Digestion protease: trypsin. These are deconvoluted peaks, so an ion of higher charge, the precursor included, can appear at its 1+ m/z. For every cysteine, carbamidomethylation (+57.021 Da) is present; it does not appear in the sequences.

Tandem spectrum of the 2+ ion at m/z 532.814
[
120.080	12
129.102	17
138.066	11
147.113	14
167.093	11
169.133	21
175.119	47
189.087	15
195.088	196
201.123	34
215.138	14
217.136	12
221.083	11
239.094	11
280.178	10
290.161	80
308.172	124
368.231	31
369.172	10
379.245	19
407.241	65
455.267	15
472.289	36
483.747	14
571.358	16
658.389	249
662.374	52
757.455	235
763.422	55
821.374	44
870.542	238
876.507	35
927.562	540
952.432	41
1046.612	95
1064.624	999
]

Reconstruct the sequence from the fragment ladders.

The precursor m/z of 532.814 at charge 2+ translates to a neutral mass of 1063.613 Da.

Stepping through the y ions from the C-terminus, beginning from water plus a proton (19.018):
y1 175.119: +156.101 = R
y(n) 472.289: +297.170 = unidentified residues
y(n) 571.358: +99.069 = V
y(n) 658.389: +87.031 = S
y(n) 757.455: +99.066 = V
y(n) 870.542: +113.087 = L/I
y(n) 927.562: +57.020 = G
Delta (MH+ - last y): 137.06 = H

b-ion series, N-terminus onward, starting at 1.007 (a proton):
b2 195.088: +194.081 = possibly G + H (order not shown)
b3 308.172: +113.084 = L/I
b4 407.241: +99.069 = V

Together the steps give HGLVSV<gap 297.170>R, with each open stretch written as its mass. Read L as L or I.

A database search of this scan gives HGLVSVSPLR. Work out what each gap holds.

297.170 = SPL (calculated 297.169)
Total: 1063.614 Da calculated, 1063.613 Da from the precursor.

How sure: 99%
Annotated peaks: 167.093 [a2]; 175.119 [y1]; 195.088 [b2]; 280.178 [a3]; 290.161 [b3-H2O]; 308.172 [b3]; 368.231 [y3-NH3]; 379.245 [a4]; 407.241 [b4]; 455.267 [y4-NH3]; 472.289 [y4]; 571.358 [y5]; 658.389 [y6]; 757.455 [y7]; 870.542 [y8]; 927.562 [y9]; 1064.624 [precursor]